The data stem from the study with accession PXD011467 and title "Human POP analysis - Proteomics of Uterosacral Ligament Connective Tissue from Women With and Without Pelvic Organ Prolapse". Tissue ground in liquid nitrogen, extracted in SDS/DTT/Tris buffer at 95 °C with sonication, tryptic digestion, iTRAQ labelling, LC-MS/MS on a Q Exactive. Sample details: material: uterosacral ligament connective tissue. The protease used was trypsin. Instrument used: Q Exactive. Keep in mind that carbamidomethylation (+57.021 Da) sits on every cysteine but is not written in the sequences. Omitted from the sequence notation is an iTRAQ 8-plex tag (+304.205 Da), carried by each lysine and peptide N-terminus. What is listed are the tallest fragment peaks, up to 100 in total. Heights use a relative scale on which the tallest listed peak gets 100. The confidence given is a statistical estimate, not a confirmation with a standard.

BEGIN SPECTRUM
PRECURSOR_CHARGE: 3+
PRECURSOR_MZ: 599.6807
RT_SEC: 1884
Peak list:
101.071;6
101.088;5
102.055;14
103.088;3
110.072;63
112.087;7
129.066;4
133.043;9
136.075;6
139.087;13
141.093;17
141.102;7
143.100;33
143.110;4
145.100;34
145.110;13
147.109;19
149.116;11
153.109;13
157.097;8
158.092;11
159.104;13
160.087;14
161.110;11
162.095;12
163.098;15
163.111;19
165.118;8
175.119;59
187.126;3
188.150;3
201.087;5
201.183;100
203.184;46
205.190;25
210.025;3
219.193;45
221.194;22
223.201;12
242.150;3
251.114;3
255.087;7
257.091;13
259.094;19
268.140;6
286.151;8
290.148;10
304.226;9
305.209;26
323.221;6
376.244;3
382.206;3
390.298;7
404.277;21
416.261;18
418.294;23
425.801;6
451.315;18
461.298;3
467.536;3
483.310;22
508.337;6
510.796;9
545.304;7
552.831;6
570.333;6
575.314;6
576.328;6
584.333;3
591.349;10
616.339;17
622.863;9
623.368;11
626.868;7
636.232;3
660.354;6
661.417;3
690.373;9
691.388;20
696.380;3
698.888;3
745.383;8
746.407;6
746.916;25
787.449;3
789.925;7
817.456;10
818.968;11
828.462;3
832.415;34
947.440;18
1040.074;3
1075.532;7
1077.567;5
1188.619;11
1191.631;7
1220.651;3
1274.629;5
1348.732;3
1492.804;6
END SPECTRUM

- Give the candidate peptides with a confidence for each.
  LKDSEAELQR
Posterior probability: 99%

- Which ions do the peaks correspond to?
  175.119 -> y1, 416.261 -> y3, 545.304 -> y4, 616.339 -> y5, 745.383 -> y6, 832.415 -> y7, 947.440 -> y8, 690.373 -> y9++, 418.294 -> b1, 425.801 -> b2++, 483.310 -> b3++, 591.349 -> b5++, 626.868 -> b6++, 691.388 -> b7++, 158.092 -> y1-NH3, 286.151 -> y2-NH3, 390.298 -> a1, 101.071 -> imm(Q), 102.055 -> imm(E), 112.087 -> imm(R-NH3), 305.209 -> whole tag

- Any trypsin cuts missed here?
  Missed sites: 1, after K2.

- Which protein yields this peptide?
  Septin-7 (SEPTIN7, Q16181), residues 372 to 381.

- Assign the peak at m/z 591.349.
  Ion: b5++. m/z: 591.349. Corresponds to the first 5 residues (LKDSE), charge 2+.